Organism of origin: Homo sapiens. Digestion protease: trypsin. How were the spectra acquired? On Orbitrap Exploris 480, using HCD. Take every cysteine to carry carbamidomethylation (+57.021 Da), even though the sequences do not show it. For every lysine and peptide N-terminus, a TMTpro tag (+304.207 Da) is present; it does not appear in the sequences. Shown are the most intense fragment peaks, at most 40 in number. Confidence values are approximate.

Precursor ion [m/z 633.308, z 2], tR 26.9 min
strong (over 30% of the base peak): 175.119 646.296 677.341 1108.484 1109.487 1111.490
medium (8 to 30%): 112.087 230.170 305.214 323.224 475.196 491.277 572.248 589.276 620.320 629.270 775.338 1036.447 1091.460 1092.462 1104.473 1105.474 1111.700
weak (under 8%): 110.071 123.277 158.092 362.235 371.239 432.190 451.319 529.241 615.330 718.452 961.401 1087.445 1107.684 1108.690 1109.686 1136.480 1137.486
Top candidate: GEEGPPGM[+31.9898]R (confidence 0.85); else none of these (confidence 0.15)
Elemental formula: C45[13C]7H85N13[15N]2O19S
Monoisotopic mass: 1264.6042 Da
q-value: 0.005
From protein: Collagen alpha-1(XVI) chain (COL16A1, Q07092)
Taxon: Homo sapiens
Residues whose order the peaks leave open: P5-M8
Peak identities: R-17 immonium = 112.087; y1-17 = 158.092; y1 = 175.119; tag ion = 305.214; b1 = 362.235; y4-17 = 475.196; b2 = 491.277; y5-17 = 572.248; y5 = 589.276; b3 = 620.320; y6-17 = 629.270; y6 = 646.296; b4 = 677.341; y7 = 775.338